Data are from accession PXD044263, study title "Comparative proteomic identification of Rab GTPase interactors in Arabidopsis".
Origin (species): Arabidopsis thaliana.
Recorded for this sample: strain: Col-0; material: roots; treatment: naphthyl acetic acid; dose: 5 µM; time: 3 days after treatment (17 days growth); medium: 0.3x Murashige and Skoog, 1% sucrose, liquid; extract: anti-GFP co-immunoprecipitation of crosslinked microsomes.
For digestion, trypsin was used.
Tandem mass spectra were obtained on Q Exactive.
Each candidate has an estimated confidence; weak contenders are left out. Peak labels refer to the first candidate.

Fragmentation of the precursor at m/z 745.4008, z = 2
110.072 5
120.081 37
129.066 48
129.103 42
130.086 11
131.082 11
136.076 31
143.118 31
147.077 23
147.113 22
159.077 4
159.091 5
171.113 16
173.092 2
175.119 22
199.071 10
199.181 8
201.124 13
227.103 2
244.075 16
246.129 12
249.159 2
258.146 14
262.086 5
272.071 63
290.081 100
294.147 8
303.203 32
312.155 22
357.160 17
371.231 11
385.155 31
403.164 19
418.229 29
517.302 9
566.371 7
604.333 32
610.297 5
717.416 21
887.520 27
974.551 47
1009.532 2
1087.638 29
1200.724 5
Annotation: y1+ (147.113), y3+ (303.203), y4+ (418.229), y5+ (517.302), y6+ (604.333), y7+ (717.416), y9+ (887.520), y10+ (974.551), y11+ (1087.638), y12+ (1200.724), b2+ (290.081), b3+ (403.164), y1-H2O+ (129.103), y1-NH3+ (130.086), b2-H2O+ (272.071), b3-H2O+ (385.155), a2+ (262.086), GL-CO internal (143.118), GL internal (171.113), LS internal (201.124), LSG internal (258.146), ILSG internal (371.231)
Ranking:
#1 EC(cam)ILSGLLSVDGVK - near certain, 99%
Modifications: carbamidomethylation on C2; Molecular formula: C64H112N16O22S; Calculated monoisotopic mass: 1488.7858 Da; Precursor error: +0.8 ppm; Intensity explained: 67%; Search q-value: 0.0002; Source protein: Guanosine nucleotide diphosphate dissociation inhibitor 2 (GDI2, O24653); Neutral mass: 1488.787 Da